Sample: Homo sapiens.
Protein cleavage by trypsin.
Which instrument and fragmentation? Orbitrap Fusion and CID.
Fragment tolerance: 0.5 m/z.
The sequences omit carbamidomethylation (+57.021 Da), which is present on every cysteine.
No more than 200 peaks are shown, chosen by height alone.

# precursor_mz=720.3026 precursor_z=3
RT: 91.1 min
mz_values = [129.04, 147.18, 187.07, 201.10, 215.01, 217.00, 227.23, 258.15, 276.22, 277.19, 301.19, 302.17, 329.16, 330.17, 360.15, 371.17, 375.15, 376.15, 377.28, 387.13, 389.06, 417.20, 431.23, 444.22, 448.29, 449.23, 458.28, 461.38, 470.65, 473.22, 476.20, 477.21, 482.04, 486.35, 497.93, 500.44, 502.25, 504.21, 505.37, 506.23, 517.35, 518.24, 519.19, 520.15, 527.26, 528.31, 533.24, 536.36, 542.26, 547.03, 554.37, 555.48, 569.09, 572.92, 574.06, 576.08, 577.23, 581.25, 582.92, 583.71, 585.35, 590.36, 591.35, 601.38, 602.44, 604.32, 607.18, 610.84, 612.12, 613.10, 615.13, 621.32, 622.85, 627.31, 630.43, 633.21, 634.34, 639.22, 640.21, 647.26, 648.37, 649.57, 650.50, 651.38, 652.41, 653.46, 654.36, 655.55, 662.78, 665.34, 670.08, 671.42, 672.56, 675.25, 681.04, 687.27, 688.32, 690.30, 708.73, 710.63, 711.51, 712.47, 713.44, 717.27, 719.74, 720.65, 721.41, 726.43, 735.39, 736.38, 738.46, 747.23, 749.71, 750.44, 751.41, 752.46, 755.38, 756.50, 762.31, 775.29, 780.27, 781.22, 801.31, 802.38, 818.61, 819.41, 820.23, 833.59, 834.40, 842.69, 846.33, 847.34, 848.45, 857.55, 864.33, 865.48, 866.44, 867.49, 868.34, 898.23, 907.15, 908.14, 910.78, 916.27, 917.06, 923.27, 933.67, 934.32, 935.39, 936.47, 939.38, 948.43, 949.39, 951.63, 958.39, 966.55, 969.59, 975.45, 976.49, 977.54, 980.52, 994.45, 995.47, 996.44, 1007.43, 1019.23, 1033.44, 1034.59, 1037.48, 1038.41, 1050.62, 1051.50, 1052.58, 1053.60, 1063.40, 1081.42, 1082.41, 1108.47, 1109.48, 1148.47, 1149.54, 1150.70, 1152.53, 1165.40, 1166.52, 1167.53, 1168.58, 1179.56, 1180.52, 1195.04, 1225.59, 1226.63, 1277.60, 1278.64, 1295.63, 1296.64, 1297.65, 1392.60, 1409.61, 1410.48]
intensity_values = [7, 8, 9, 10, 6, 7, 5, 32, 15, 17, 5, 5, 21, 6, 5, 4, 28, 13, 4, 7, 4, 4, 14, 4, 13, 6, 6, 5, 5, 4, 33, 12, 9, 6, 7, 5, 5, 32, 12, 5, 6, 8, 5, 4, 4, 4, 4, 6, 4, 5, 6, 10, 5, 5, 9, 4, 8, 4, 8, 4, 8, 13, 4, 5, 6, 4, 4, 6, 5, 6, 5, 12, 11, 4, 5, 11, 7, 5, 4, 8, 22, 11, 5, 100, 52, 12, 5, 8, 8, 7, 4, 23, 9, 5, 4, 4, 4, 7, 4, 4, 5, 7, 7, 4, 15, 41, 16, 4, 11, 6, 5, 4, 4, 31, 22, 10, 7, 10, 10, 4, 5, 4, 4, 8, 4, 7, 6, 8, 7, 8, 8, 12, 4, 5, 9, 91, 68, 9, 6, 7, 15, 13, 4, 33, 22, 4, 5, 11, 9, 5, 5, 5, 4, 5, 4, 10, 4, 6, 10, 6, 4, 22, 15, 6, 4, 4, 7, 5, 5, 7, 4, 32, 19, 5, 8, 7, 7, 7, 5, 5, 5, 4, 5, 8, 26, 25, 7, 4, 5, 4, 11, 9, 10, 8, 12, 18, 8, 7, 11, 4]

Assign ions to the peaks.
129.04 = b2 | 147.18 = y1 | 258.15 = b3 | 276.22 = y2 | 329.16 = b4 | 375.15 = y3 | 476.20 = b5 | 477.21 = b5 isotope | 504.21 = y4 | 505.37 = y4 isotope | 533.24 = b6 | 648.37 = y11++ or b7 | 651.38 = y5 | 652.41 = y5 isotope | 717.27 = b8-H2O | 735.39 = b8 | 736.38 = b8 isotope | 750.44 = y6 | 756.50 = y13++ | 842.69 = y15++ | 846.33 = b9-H2O | 847.34 = y7-H2O or b9-NH3 | 864.33 = b9 | 865.48 = y7 | 916.27 = y16++ | 976.49 = y8-H2O | 977.54 = y8-H2O isotope | 994.45 = y8 | 995.47 = y8 isotope | 1051.50 = y9 | 1052.58 = y9 isotope | 1108.47 = b11 | 1109.48 = b11 isotope | 1165.40 = b12 | 1166.52 = y10 | 1167.53 = y10 isotope | 1277.60 = y11-H2O | 1278.64 = y11-H2O isotope | 1295.63 = y11 | 1409.61 = b14 | 1410.48 = b14 isotope

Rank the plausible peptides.
GAEAFGDSEEDGEDVFEVEK
ID confidence: 99%

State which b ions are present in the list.
b2, b3, b4, b5, b6, b8, b9, b11, b12 and b14.

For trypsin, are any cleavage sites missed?
Count: 0.

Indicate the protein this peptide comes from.
M-phase phosphoprotein 8 (MPHOSPH8, Q99549), residues 44 to 63.